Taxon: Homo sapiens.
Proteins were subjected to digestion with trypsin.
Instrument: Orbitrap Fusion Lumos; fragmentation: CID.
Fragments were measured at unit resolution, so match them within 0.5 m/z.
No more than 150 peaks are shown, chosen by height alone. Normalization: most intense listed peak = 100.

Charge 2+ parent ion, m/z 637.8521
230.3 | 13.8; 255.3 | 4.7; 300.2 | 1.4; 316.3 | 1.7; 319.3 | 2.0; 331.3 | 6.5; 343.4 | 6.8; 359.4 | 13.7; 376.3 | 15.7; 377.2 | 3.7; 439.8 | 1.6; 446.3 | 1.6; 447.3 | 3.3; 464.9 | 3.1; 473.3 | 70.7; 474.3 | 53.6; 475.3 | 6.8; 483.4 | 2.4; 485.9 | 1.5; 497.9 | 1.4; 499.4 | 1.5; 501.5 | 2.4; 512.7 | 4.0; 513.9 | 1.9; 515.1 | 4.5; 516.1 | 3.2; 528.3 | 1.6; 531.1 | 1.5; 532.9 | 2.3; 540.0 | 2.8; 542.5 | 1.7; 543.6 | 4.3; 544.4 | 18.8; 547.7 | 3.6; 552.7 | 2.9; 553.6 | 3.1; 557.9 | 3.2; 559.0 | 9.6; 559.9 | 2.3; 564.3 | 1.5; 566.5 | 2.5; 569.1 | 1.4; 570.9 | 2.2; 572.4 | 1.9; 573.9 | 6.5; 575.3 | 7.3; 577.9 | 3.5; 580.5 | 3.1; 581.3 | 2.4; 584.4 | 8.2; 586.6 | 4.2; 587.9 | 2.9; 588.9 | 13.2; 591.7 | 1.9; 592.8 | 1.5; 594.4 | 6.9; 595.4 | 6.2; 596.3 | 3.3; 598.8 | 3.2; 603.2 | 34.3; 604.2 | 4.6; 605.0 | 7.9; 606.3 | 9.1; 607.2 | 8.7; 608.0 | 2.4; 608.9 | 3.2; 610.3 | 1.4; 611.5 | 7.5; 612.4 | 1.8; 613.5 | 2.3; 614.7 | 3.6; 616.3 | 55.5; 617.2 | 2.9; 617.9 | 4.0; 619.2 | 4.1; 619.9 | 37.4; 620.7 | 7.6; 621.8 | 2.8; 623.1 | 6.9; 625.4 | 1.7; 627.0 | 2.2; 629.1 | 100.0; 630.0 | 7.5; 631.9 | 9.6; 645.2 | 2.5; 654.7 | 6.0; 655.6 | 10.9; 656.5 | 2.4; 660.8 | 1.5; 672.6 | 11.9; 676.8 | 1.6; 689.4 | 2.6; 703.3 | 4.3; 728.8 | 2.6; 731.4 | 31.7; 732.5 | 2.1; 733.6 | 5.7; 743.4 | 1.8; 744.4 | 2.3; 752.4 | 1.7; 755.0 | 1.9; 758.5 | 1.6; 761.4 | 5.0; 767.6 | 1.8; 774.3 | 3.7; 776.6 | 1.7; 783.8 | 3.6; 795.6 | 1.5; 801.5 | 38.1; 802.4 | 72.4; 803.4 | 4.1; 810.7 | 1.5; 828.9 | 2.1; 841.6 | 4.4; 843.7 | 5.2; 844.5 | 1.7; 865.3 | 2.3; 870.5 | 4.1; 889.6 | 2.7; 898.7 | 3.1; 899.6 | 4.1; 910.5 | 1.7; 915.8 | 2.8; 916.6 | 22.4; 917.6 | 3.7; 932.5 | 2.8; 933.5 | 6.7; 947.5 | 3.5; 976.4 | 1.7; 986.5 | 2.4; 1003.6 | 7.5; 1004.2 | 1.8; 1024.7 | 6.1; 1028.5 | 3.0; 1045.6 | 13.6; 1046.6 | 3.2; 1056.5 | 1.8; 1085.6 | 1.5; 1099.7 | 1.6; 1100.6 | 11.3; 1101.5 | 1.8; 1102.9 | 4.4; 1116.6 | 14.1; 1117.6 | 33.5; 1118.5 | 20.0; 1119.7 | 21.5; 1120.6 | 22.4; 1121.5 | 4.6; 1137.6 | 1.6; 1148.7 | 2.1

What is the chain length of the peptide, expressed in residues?
Residues: 7.

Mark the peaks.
[(376.3, "y_1"), (473.3, "y_2"), (544.4, "y_3"), (672.6, "y_4"), (801.5, "y_5"), (916.6, "y_6"), (359.4, "b_1"), (603.2, "b_3"), (731.4, "b_4"), (802.4, "b_5"), (331.3, "a_1"), (575.3, "a_3"), (629.1, "prec-H2O 2+"), (377.2, "y_1 13C"), (604.2, "b_3 13C"), (732.5, "b_4 13C"), (803.4, "b_5 13C"), (917.6, "y_6 13C")]

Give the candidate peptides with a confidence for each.
(+229.16)-EDEQAPK(+229.16) (very strong, 99%)

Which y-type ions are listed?
y1, y2, y3, y4, y5 and y6.